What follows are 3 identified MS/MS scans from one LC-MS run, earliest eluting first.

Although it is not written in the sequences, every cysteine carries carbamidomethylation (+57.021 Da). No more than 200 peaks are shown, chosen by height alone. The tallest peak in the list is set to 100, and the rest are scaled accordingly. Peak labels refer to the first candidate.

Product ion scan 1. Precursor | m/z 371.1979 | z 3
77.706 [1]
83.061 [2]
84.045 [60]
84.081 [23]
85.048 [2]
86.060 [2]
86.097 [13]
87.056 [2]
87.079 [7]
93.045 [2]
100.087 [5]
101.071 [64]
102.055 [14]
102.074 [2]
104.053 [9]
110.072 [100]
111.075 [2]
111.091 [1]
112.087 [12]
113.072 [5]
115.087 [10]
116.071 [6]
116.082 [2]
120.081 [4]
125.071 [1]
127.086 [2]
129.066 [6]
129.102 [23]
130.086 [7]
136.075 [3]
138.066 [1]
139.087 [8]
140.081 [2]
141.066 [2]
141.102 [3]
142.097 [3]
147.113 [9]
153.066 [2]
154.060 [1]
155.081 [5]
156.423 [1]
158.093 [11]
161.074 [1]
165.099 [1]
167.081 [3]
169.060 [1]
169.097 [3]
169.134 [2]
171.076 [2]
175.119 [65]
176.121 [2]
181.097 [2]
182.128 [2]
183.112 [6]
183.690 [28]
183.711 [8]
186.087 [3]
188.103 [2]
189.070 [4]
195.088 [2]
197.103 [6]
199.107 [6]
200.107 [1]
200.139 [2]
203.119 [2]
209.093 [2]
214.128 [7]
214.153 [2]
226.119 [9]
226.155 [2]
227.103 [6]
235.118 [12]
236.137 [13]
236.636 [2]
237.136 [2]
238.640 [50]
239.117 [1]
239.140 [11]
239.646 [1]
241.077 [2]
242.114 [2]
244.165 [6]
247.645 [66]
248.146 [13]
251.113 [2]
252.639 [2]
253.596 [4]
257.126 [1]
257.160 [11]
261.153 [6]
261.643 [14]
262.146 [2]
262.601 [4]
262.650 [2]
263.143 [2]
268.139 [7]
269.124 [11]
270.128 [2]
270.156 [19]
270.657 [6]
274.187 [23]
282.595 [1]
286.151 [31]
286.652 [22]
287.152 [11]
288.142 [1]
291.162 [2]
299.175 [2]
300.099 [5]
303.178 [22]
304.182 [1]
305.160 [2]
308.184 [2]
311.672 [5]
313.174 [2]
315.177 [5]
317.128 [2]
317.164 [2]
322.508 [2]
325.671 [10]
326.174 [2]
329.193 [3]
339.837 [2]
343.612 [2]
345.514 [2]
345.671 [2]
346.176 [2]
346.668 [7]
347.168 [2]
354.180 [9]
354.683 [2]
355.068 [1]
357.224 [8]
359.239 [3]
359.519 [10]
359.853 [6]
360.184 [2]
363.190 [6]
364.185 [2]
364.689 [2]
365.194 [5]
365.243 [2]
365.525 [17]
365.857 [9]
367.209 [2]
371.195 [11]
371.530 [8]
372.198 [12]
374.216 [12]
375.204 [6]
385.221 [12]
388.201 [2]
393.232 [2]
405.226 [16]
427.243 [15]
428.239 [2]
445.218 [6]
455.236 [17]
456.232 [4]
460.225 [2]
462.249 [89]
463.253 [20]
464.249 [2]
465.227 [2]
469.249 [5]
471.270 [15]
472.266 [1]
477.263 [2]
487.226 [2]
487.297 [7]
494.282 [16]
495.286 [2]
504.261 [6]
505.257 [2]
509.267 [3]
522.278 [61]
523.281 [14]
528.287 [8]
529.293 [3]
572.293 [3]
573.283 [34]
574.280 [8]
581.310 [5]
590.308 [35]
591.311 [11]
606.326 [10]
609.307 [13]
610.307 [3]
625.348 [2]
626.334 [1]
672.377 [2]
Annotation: 175.119 is y1+, 274.187 is y2+, 405.226 is y3+, 203.119 is y3++, 462.249 is y4+, 590.308 is y5+, 364.185 is y6++, 286.151 is b2+, 385.221 is b3+, 522.278 is b4+, 261.643 is b4++, 325.671 is b5++, 354.180 is b6++, 158.093 is y1-NH3+, 257.160 is y2-NH3+, 388.201 is y3-NH3+, 445.218 is y4-NH3+, 573.283 is y5-NH3+, 268.139 is b2-H2O+, 269.124 is b2-NH3+, 367.209 is b3-H2O+, 505.257 is b4-NH3+, 252.639 is b4-H2O++, 345.671 is b6-NH3++, 102.055 is a1+, 357.224 is a3+, 494.282 is a4+, 365.194 is parent-H2O+++, 365.525 is parent-NH3+++, 371.195 is parent+++, 161.074 is int(GM-CO), 186.087 is int(QG), 189.070 is int(GM), 237.136 is int(VH), 317.128 is int(QGM), 84.045 is immonium E-H2O, 101.071 is immonium Q, 104.053 is immonium M, 110.072 is immonium H, 112.087 is immonium R-NH3, 85.048 is immonium E-H2O M+1, 102.074 is immonium Q M+1, 111.075 is immonium H M+1, 176.121 is y1+ M+1, 262.146 is b4++ M+1, 270.128 is b2-NH3+ M+1, 287.152 is b2+ M+1, 326.174 is b5++ M+1, 354.683 is b6++ M+1, 365.857 is parent-NH3+++ M+1, 371.530 is parent+++ M+1, 463.253 is y4+ M+1, 495.286 is a4+ M+1, 523.281 is b4+ M+1, 591.311 is y5+ M+1
Top candidate: ERVHQGMVR
Posterior probability: 99%
Alternatives: -
Matched intensity: 52% | Backbone bonds with an ion: 7 of 8 | Protein match: Isoaspartyl peptidase/L-asparaginase (ASRGL1, Q7L266) | Residues the ladder does not order: E1-R2

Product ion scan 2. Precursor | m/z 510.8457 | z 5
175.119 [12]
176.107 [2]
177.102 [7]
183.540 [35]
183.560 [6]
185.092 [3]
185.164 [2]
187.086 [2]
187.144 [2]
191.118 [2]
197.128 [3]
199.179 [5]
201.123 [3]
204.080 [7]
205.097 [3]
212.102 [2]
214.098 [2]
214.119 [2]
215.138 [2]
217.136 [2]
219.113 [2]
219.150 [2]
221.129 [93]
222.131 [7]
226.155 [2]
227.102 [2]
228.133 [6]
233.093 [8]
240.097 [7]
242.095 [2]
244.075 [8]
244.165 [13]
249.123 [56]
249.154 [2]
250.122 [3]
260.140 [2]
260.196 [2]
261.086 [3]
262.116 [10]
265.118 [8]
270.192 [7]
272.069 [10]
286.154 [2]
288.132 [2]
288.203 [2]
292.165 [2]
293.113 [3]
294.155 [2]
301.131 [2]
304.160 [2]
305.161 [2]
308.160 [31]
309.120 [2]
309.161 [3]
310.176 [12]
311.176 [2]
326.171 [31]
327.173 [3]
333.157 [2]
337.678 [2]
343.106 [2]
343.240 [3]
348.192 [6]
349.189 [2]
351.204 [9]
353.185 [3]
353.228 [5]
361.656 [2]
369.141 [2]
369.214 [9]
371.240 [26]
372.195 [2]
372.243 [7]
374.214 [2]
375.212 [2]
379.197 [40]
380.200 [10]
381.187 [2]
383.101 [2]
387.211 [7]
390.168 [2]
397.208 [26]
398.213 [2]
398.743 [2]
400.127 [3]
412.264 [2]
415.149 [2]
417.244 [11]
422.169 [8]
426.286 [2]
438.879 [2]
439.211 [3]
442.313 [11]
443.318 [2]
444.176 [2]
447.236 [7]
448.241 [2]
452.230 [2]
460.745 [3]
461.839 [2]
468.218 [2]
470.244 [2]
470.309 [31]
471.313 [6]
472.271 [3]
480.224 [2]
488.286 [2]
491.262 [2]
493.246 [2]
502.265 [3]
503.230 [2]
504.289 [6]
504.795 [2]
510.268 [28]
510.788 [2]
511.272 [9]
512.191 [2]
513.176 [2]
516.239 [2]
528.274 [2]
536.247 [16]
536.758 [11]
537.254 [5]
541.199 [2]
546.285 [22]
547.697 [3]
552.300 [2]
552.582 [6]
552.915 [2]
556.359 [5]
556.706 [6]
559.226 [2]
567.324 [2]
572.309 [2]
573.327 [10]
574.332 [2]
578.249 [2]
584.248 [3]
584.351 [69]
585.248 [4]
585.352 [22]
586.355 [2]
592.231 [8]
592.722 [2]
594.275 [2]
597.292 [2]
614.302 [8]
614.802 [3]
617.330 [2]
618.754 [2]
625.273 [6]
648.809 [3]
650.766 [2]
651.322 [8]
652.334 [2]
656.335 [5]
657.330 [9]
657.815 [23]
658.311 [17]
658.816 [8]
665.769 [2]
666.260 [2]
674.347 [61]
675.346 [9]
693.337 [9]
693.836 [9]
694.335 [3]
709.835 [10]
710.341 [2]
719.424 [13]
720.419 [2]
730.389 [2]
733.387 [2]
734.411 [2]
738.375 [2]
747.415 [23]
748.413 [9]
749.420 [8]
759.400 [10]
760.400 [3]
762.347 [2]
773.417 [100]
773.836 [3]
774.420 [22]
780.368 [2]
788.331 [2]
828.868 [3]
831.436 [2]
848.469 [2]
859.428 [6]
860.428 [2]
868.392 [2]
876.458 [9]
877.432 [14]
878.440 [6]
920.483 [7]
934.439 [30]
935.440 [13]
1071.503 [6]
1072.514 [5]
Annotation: 310.176 is y2+, 447.236 is y3+, 651.322 is y5+, 326.171 is y5++, 780.368 is y6+, 877.432 is y7+, 439.211 is y7++, 934.439 is y8+, 1071.503 is y9+, 536.247 is y9++, 614.302 is y11++, 657.815 is y12++, 438.879 is y12+++, 693.337 is y13++, 270.192 is b2+, 371.240 is b3+, 470.309 is b4+, 584.351 is b5+, 747.415 is b6+, 374.214 is b6++, 876.458 is b7+, 292.165 is y2-H2O+, 762.347 is y6-H2O+, 648.809 is y12-H2O++, 828.868 is y15-NH3++, 353.228 is b3-H2O+, 567.324 is b5-NH3+, 730.389 is b6-NH3+, 859.428 is b7-NH3+, 343.240 is a3+, 442.313 is a4+, 556.359 is a5+, 719.424 is a6+, 848.469 is a7+, 294.155 is int(GVH), 381.187 is int(SGVH), 311.176 is y2+ M+1, 372.243 is b3+ M+1, 443.318 is a4+ M+1, 448.241 is y3+ M+1, 471.313 is b4+ M+1, 585.352 is b5+ M+1, 586.355 is b5+ M+2, 614.802 is y11++ M+1, 658.311 is y12++ M+1, 658.816 is y12++ M+2, 693.836 is y13++ M+1, 694.335 is y13++ M+2, 748.413 is b6+ M+1, 749.420 is b6+ M+2, 860.428 is b7-NH3+ M+1, 878.440 is y7+ M+1, 935.440 is y8+ M+1, 1072.514 is y9+ M+1
Top candidate: RLTVNYEQCASGVHGPEGFHYK as its M+1 isotope
Posterior probability: 90%
Alternatives: -
Matched intensity: 34% | Backbone bonds with an ion: 16 of 21 | Protein match: Interferon-induced, double-stranded RNA-activated protein kinase (EIF2AK2, P19525) | Residues the ladder does not order: R1-L2, Q8-C9, G12-V13, G18-F19, Y21-K22

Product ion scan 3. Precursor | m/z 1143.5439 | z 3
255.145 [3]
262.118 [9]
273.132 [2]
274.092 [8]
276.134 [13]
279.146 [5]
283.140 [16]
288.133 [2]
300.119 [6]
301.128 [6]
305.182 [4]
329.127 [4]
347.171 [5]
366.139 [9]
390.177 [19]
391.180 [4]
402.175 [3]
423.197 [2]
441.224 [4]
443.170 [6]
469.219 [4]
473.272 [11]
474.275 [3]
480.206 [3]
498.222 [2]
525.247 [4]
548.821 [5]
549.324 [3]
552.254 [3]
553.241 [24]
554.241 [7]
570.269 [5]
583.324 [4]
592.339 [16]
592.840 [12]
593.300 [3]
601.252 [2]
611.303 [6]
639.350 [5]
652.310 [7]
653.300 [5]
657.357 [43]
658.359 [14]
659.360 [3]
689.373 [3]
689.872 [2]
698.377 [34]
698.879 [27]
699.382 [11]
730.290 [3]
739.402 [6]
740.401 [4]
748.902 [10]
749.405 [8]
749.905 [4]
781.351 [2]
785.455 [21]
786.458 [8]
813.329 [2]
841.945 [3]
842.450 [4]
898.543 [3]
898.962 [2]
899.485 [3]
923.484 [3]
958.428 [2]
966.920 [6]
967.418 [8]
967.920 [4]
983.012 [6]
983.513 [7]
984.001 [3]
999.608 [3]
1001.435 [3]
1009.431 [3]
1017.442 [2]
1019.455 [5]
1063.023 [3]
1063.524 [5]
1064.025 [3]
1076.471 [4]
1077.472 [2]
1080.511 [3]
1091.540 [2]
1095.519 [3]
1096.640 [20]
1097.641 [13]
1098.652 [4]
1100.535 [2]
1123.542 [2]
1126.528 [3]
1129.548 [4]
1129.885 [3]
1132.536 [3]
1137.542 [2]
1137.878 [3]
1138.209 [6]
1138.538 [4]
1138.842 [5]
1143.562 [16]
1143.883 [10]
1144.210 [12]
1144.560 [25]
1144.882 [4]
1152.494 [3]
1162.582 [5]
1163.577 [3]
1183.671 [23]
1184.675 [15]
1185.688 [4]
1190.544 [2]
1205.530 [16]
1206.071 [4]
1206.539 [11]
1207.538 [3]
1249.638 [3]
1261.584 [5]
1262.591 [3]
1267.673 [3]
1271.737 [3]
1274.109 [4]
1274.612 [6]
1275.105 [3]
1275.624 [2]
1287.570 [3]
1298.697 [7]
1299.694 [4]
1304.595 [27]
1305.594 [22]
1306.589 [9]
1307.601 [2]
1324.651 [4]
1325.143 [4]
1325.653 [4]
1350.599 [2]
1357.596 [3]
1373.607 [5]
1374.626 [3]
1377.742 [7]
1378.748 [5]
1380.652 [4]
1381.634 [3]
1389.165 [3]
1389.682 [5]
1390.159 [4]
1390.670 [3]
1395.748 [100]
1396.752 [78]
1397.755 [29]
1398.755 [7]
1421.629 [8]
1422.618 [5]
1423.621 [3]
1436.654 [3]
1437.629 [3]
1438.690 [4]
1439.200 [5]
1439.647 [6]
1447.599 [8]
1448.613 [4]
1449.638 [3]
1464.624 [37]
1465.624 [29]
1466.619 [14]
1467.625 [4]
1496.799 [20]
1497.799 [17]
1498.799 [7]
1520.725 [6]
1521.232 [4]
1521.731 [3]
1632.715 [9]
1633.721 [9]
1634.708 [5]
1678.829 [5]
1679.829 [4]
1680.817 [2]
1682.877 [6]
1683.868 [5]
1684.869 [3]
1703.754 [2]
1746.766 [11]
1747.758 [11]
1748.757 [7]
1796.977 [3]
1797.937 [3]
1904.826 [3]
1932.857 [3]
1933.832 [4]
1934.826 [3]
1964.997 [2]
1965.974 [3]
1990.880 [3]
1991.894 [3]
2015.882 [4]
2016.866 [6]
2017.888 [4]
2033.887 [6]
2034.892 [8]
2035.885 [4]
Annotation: 305.182 is y3+, 473.272 is y5+, 657.357 is y7+, 785.455 is y8+, 898.543 is y9+, 1096.640 is y11+, 548.821 is y11++, 1183.671 is y12+, 592.339 is y12++, 1298.697 is y13+, 1395.748 is y14+, 698.377 is y14++, 1496.799 is y15+, 748.902 is y15++, 1682.877 is y16+, 841.945 is y16++, 898.962 is y17++, 1964.997 is y19+, 983.012 is y19++, 1063.023 is y20++, 1274.109 is y24++, 1324.651 is y25++, 1389.165 is y26++, 1438.690 is y27++, 262.118 is b2+, 390.177 is b3+, 553.241 is b4+, 652.310 is b5+, 781.351 is b6+, 1019.455 is b8+, 1076.471 is b9+, 1205.530 is b10+, 1304.595 is b11+, 1464.624 is b12+, 1632.715 is b14+, 1746.766 is b15+, 966.920 is b16++, 2033.887 is b17+, 1017.442 is b17++, 639.350 is y7-H2O+, 1377.742 is y14-H2O+, 689.373 is y14-H2O++, 1380.652 is y26-NH3++, 1287.570 is b11-NH3+, 1447.599 is b12-NH3+, 2015.882 is b17-H2O+, 2016.866 is b17-NH3+, 525.247 is a4+, 1137.542 is parent-H2O+++, 276.134 is int(FQ), 283.140 is int(PAN), 288.133 is int(WT), 300.119 is int(PDS), 301.128 is int(NW), 329.127 is int(CPA), 402.175 is int(NWT), 423.197 is int(HGEV), 443.170 is int(CPAN), 469.219 is int(PANW), 498.222 is int(PDSPT), 570.269 is int(PANWT), 611.303 is int(PDSPTI), 391.180 is b3+ M+1, 474.275 is y5+ M+1, 549.324 is y11++ M+1, 554.241 is b4+ M+1, 592.840 is y12++ M+1, 658.359 is y7+ M+1, 659.360 is y7+ M+2, 689.872 is y14-H2O++ M+1, 698.879 is y14++ M+1, 699.382 is y14++ M+2, 749.405 is y15++ M+1, 749.905 is y15++ M+2, 786.458 is y8+ M+1, 842.450 is y16++ M+1, 967.418 is b16++ M+1, 967.920 is b16++ M+2, 983.513 is y19++ M+1, 1063.524 is y20++ M+1, 1064.025 is y20++ M+2, 1077.472 is b9+ M+1, 1097.641 is y11+ M+1, 1098.652 is y11+ M+2, 1137.878 is parent-H2O+++ M+1, 1138.209 is parent-H2O+++ M+2, 1138.538 is parent-H2O+++ M+3, 1184.675 is y12+ M+1, 1185.688 is y12+ M+2, 1206.539 is b10+ M+1, 1207.538 is b10+ M+2, 1274.612 is y24++ M+1, 1275.105 is y24++ M+2, 1299.694 is y13+ M+1, 1305.594 is b11+ M+1, 1306.589 is b11+ M+2, 1307.601 is b11+ M+3, 1325.143 is y25++ M+1, 1325.653 is y25++ M+2, 1378.748 is y14-H2O+ M+1, 1396.752 is y14+ M+1, 1397.755 is y14+ M+2, 1398.755 is y14+ M+3, 1439.200 is y27++ M+1, 1448.613 is b12-NH3+ M+1, 1465.624 is b12+ M+1, 1466.619 is b12+ M+2, 1467.625 is b12+ M+3, 1497.799 is y15+ M+1, 1498.799 is y15+ M+2, 1633.721 is b14+ M+1, 1683.868 is y16+ M+1, 1684.869 is y16+ M+2, 1747.758 is b15+ M+1, 1748.757 is b15+ M+2, 2034.892 is b17+ M+1, 2035.885 is b17+ M+2
Top candidate: [Carbamyl]-AFQYVETHGEVCPANWTPDSPTIKPSPAASK
Posterior probability: 99%
Alternatives: -
Matched intensity: 77% | Backbone bonds with an ion: 23 of 30 | Protein match: Thioredoxin-dependent peroxide reductase, mitochondrial (PRDX3, P30048) | Residues the ladder does not order: A1-F2, P13-A14, P21-T22, P25-S26, P27-A28, A29-K31

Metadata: Organism: Homo sapiens. The sample: material: high-grade serous ovarian tumour tissue; clinical group: high-grade serous ovarian cancer. The digesting enzyme was trypsin. The data were collected using HCD fragmentation.